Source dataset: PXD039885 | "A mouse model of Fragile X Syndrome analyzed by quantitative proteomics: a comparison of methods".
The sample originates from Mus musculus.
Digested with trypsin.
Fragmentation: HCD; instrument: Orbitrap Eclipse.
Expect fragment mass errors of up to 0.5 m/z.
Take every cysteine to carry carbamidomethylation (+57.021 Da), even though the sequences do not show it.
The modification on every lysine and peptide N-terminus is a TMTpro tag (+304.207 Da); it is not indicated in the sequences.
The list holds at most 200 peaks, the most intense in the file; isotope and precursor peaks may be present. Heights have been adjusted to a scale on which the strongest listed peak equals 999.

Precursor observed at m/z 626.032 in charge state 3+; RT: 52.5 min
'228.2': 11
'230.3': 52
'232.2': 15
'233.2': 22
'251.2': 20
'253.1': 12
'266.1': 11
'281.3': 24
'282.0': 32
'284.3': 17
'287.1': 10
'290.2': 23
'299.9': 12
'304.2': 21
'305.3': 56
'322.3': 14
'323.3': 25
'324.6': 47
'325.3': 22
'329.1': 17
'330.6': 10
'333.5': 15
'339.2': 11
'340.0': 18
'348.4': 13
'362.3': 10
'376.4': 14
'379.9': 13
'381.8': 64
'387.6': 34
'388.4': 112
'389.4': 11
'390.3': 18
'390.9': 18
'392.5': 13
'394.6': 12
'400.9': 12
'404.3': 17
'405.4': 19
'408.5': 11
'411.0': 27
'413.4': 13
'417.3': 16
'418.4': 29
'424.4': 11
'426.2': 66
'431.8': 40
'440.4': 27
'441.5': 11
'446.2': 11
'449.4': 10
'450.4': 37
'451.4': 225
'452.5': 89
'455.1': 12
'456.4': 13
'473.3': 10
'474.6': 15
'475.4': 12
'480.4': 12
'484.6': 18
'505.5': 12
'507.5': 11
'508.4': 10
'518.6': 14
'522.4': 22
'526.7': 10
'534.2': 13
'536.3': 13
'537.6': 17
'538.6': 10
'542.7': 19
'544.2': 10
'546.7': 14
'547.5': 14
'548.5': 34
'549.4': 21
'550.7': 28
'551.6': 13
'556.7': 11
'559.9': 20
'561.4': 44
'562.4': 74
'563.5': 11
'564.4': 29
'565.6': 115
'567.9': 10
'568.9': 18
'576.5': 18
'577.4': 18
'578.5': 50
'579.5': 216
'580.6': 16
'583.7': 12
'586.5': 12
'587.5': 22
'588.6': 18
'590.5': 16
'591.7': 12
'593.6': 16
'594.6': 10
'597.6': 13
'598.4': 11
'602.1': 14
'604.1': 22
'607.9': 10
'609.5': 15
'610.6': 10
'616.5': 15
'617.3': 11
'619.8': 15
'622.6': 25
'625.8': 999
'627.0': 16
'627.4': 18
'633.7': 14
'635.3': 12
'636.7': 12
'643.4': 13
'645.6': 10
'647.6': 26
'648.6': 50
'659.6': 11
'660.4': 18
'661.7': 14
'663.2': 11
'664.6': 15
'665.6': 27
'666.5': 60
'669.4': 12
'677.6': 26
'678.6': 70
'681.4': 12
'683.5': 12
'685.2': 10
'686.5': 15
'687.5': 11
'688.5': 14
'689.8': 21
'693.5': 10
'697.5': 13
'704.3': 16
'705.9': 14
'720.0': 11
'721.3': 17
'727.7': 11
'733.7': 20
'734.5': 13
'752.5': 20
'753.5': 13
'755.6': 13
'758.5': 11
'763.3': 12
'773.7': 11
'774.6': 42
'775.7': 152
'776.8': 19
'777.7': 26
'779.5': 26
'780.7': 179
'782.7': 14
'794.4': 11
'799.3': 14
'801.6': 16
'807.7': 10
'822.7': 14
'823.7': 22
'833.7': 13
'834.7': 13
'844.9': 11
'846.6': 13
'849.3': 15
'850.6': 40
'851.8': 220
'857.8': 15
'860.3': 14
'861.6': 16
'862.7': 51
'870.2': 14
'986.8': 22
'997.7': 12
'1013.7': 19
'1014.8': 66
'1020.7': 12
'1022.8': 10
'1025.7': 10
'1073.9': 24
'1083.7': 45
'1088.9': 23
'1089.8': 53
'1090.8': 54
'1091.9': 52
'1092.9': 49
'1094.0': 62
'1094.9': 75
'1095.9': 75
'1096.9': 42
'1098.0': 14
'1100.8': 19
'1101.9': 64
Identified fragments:
| m/z | ion |
|---|---|
| 388.4 | y4++ |
| 451.4 | y1 |
| 537.6 | a2 |
| 565.6 | b2 |
| 579.5 | y2 |
| 580.6 | y2 isotope |
| 648.6 | b3-H2O |
| 678.6 | y3 |
| 775.7 | y4 |
| 776.8 | y4 isotope |
| 780.7 | b4 |
| 851.8 | b5 |
| 862.7 | y5 |
| 1014.8 | b6 |
| 1083.7 | b7-H2O |
| 1101.9 | b7 |
Potential peptides:
1. FLTNAYSPVQK	99%
Mods: only the fixed ones
Chemical formula: C75[13C]14H140N16[15N]4O23
Calculated mass: 1875.0751 Da
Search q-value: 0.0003
From protein: PiggyBac transposable element-derived protein 5 (Pgbd5, D3YZI9)
Organism: Mus musculus
Order not shown by the fragments: F1-L2, T3-N4